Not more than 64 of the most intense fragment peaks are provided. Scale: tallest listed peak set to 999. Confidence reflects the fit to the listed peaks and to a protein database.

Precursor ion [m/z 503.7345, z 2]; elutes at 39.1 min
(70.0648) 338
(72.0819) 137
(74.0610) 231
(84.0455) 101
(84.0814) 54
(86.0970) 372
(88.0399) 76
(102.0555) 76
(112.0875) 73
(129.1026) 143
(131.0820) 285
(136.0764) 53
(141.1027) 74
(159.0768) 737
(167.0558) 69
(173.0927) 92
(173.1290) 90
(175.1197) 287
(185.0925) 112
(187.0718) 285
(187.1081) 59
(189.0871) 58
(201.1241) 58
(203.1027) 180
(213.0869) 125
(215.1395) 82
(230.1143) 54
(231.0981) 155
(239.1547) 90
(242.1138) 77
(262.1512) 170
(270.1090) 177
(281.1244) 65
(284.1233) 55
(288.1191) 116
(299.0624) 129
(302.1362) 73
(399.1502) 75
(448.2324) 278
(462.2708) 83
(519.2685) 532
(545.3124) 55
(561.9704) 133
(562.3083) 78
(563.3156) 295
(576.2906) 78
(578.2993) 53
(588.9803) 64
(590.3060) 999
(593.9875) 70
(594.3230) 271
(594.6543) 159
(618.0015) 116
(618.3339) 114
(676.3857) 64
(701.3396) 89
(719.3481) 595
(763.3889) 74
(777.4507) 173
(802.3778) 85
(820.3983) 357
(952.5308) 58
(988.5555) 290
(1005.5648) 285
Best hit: DATEAAWSR (prob. 0.99)
PTMs: none; Calculated mass: 1005.4516 Da; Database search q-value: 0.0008; Species: Homo sapiens; Observed mass: 1005.454 Da
Identified fragments: 74.0610: immonium T, 84.0455: immonium E-H2O, 88.0399: a1, 102.0555: immonium E, 112.0875: immonium R-NH3, 159.0768: a2, 173.0927: int. AT, 175.1197: y1, 187.0718: b2, 203.1027: int. TE-CO, 213.0869: int. TE-H2O, 231.0981: int. TE, 262.1512: y2, 270.1090: b3-H2O, 284.1233: int. ATE-H2O, 288.1191: b3, 302.1362: int. ATE, 399.1502: b4-H2O, 448.2324: y3, 519.2685: y4, 590.3060: y5, 701.3396: y6-H2O, 719.3481: y6, 802.3778: y7-H2O, 820.3983: y7

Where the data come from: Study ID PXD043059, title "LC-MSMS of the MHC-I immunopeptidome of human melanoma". Sample source (organism): Homo sapiens. The peptides under study were measured in the absence of a protease digestion step. Measured on orbitrap.